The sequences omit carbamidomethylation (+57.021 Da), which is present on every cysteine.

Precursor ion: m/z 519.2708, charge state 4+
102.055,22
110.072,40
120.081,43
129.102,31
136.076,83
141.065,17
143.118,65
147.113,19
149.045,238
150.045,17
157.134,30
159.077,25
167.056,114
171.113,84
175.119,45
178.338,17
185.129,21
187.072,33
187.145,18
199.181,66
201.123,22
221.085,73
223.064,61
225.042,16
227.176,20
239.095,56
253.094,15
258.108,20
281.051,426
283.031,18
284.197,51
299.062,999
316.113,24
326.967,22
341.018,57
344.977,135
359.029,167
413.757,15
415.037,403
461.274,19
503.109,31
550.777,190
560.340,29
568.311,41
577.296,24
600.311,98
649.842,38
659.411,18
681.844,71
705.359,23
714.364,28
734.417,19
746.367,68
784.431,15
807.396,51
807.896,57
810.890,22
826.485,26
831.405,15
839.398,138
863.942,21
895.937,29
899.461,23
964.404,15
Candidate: VALLGEEYVGMRPTM(+15.99)HVR
Assignment confidence: toss-up, 55%
Competing matches: VALLGEEYVGM(+15.99)RPTMHVR - toss-up, 45%
Organism: Vibrio cholerae; Measured neutral mass: 2073.054 Da
Peaks accounted for for the first candidate:
175.119  y_1
550.777  y_9^2
600.311  y_10^2
681.844  y_11^2
746.367  y_12^2
810.890  y_13^2
839.398  y_14^2
895.937  y_15^2
171.113  b_2
284.197  b_3
568.311  y_10-CH4SO^2
649.842  y_11-CH4SO^2
714.364  y_12-CH4SO^2
807.396  y_14-CH4SO^2
863.942  y_15-CH4SO^2
143.118  a_2
316.113  internal-GEE
102.055  imm. E
110.072  imm. H
136.076  imm. Y
807.896  y_14-CH4SO^2 13C

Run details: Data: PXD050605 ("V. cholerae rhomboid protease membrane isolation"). Taxon: Vibrio cholerae O1 biovar El Tor str. N16961. Cells lysed by French Press, membranes pelleted by ultracentrifugation, SDS-PAGE gel cut into 10 bands, in-gel trypsin digestion, nanoLC-MS/MS on Orbitrap Fusion Lumos, data-dependent acquisition. The sample: strain: N16961; material: membrane fraction; fraction: gel band 10. Protein cleavage by trypsin. Acquisition was done on Orbitrap Fusion Lumos.